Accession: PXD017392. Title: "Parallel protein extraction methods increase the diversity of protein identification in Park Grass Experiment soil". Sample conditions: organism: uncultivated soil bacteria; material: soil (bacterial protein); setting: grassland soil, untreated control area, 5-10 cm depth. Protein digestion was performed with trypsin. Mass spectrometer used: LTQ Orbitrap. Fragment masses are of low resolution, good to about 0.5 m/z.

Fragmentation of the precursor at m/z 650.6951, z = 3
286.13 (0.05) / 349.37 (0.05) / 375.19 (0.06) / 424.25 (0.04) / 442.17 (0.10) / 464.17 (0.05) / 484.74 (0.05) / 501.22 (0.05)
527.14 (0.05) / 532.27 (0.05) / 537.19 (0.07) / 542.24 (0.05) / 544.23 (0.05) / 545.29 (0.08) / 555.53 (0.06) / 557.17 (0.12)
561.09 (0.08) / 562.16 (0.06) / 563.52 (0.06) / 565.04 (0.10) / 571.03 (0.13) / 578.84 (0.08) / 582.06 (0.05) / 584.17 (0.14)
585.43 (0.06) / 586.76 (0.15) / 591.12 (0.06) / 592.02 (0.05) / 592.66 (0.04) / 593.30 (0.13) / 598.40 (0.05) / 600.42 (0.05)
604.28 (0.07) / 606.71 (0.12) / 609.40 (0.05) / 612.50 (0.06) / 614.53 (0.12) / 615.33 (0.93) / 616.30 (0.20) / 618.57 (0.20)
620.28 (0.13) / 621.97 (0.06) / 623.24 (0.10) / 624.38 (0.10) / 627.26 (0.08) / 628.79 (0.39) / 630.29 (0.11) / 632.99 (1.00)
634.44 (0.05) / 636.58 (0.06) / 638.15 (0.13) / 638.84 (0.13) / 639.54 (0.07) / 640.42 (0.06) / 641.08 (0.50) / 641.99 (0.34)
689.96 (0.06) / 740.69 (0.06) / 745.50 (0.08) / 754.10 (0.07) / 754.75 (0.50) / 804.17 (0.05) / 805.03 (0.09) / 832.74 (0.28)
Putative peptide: GDLGVEIPAEEVPLVQKR selected as M+1
Est. probability: 60%
Other contenders: none close
Observed mass: 1949.063 Da (M+1 peak)
Labelled peaks:
286.13 (0.05) "unknown" / 349.37 (0.05) "unknown" / 375.19 (0.06) "unknown" / 424.25 (0.04) "b5-H2O" / 442.17 (0.10) "b5" / 464.17 (0.05) "unknown" / 484.74 (0.05) "unknown" / 501.22 (0.05) "unknown"
527.14 (0.05) "unknown" / 532.27 (0.05) "unknown" / 537.19 (0.07) "unknown" / 542.24 (0.05) "unknown" / 544.23 (0.05) "unknown" / 545.29 (0.08) "unknown" / 555.53 (0.06) "unknown" / 557.17 (0.12) "unknown"
561.09 (0.08) "unknown" / 562.16 (0.06) "unknown" / 563.52 (0.06) "unknown" / 565.04 (0.10) "unknown" / 571.03 (0.13) "unknown" / 578.84 (0.08) "unknown" / 582.06 (0.05) "unknown" / 584.17 (0.14) "unknown"
585.43 (0.06) "unknown" / 586.76 (0.15) "unknown" / 591.12 (0.06) "unknown" / 592.02 (0.05) "unknown" / 592.66 (0.04) "unknown" / 593.30 (0.13) "y16+++" / 598.40 (0.05) "unknown" / 600.42 (0.05) "unknown"
604.28 (0.07) "unknown" / 606.71 (0.12) "unknown" / 609.40 (0.05) "unknown" / 612.50 (0.06) "unknown" / 614.53 (0.12) "unknown" / 615.33 (0.93) "unknown" / 616.30 (0.20) "unknown" / 618.57 (0.20) "unknown"
620.28 (0.13) "unknown" / 621.97 (0.06) "unknown" / 623.24 (0.10) "unknown" / 624.38 (0.10) "unknown" / 627.26 (0.08) "unknown" / 628.79 (0.39) "unknown" / 630.29 (0.11) "unknown" / 632.99 (1.00) "unknown"
634.44 (0.05) "unknown" / 636.58 (0.06) "unknown" / 638.15 (0.13) "unknown" / 638.84 (0.13) "unknown" / 639.54 (0.07) "unknown" / 640.42 (0.06) "unknown" / 641.08 (0.50) "unknown" / 641.99 (0.34) "unknown"
689.96 (0.06) "y12++" / 740.69 (0.06) "unknown" / 745.50 (0.08) "unknown" / 754.10 (0.07) "unknown" / 754.75 (0.50) "y13++" / 804.17 (0.05) "unknown" / 805.03 (0.09) "unknown" / 832.74 (0.28) "y15++"